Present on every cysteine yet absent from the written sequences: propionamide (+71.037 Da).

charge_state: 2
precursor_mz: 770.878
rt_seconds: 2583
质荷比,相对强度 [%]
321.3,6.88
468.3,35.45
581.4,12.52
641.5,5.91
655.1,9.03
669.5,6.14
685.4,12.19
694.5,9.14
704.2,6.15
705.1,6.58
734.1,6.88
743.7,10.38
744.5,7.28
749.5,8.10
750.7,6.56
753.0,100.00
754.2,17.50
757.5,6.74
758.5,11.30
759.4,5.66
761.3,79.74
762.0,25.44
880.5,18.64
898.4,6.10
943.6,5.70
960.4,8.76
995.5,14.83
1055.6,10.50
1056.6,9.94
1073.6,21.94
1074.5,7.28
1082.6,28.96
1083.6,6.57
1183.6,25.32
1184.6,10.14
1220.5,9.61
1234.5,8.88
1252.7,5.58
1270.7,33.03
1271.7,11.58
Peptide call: GNVSTSDGELIFSSK
Confidence: firm
Mods: none; Calculated mass: 1539.7417 Da; Matched intensity: 50%; Bonds covered: 10 of 14; Residues the ladder does not order: G1-N2, G8-E9, S13-K15
Fragment ions: 321.3 (y3), 468.3 (y4), 581.4 (y5), 685.4 (y13²⁺), 694.5 (y6), 762.0 (prec-H2O²⁺), 880.5 (y8), 943.6 (b10-NH3), 960.4 (b10), 995.5 (y9), 1055.6 (b11-H2O), 1073.6 (b11), 1074.5 (b11 isotope), 1082.6 (y10), 1083.6 (y10 isotope), 1183.6 (y11), 1184.6 (y11 isotope), 1220.5 (b12), 1252.7 (y12-H2O), 1270.7 (y12), 1271.7 (y12 isotope)

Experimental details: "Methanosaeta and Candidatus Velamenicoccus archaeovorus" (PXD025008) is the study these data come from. Recorded for this sample: run type: fraction series; organism: Methanosaeta and Candidatus Velamenicoccus archaeovorus (enrichment culture); material: cells; medium: methanogenic medium with limonene as carbon source; fraction: gel slice 10. Proteins were digested with trypsin. Spectra from LTQ Orbitrap Velos, fragmentation method CID. Fragment m/z values are accurate only to about 0.5.